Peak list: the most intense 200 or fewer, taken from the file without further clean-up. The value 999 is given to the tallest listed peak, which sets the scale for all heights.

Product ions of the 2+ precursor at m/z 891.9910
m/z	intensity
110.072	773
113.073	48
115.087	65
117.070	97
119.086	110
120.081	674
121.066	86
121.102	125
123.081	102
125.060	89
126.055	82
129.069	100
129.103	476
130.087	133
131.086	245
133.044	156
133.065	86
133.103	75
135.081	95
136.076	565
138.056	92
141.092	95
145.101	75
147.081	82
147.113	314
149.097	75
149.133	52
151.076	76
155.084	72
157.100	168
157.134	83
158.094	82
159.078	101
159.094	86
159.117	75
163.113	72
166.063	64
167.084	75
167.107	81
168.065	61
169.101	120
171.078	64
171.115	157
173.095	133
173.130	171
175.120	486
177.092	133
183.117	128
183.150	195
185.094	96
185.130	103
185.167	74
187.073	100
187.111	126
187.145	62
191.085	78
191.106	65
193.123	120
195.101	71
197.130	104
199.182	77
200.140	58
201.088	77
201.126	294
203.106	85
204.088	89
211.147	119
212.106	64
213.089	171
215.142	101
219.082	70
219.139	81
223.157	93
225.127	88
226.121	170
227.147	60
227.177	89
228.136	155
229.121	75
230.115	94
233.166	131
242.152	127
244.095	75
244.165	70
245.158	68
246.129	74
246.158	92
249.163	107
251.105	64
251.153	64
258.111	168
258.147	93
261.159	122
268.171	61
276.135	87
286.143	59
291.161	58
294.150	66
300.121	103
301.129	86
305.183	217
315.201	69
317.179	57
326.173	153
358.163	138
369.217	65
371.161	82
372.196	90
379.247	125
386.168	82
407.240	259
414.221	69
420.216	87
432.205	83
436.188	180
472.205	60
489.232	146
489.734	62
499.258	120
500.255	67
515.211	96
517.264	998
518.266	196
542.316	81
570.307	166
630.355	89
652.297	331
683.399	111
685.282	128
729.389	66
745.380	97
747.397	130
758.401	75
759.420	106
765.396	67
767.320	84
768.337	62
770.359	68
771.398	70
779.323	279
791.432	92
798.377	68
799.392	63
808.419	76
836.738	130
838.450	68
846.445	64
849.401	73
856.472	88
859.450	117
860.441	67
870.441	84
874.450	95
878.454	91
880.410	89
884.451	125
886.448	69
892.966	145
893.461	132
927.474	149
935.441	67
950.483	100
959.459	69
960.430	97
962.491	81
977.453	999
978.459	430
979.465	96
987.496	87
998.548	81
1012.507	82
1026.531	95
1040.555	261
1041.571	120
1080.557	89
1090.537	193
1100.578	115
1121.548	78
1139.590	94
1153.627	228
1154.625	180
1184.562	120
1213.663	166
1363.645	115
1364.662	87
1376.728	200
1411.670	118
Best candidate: GVIHYIDELLIPDSAK (prob. 0.99)
Mods: none
Source protein: Transforming growth factor-beta-induced protein ig-h3 (TGFBI, Q15582)
Position in protein: 362-377
Peptide ends: one end was not made by the enzyme
Fragment annotation:
| m/z | ion |
|---|---|
| 517.264 | y5 |
| 110.072 | imm. H |
| 136.076 | imm. Y |
| 129.103 | a2 |
| 147.113 | y1 |
| 201.126 | y2-NH3 |
| 1040.555 | b9 |
| 407.240 | b4 |
| 1153.627 | b10 |
| 305.183 | y3 |
| 1376.728 | y12 |
| 518.266 | y5 iso1 |
| 1154.625 | b10 iso1 |
| 157.100 | b2 |
| 570.307 | b5 |
| 1213.663 | y11 |
| 326.173 | internal IPD |
| 927.474 | b8 |
| 358.163 | internal IDE |
| 130.087 | y1-NH3 |
| 379.247 | a4 |
| 499.258 | y5-H2O |
| 1100.578 | y10 |
| 683.399 | b6 |
| 300.121 | internal PDS |
| 630.355 | y6 |
| 420.216 | y4 |
| 371.161 | internal PDSA |
| 200.140 | y2-H2O |

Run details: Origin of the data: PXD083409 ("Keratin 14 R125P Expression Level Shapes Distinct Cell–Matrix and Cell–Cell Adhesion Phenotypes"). The analysed material came from Homo sapiens. Sample conditions: material: integrin adhesion complexes from keratinocytes; time: 72 h culture; extract: DTBP-crosslinked integrin adhesion complex isolation, in-gel trypsin digestion. Digestion: trypsin. Acquired on Q Exactive HF.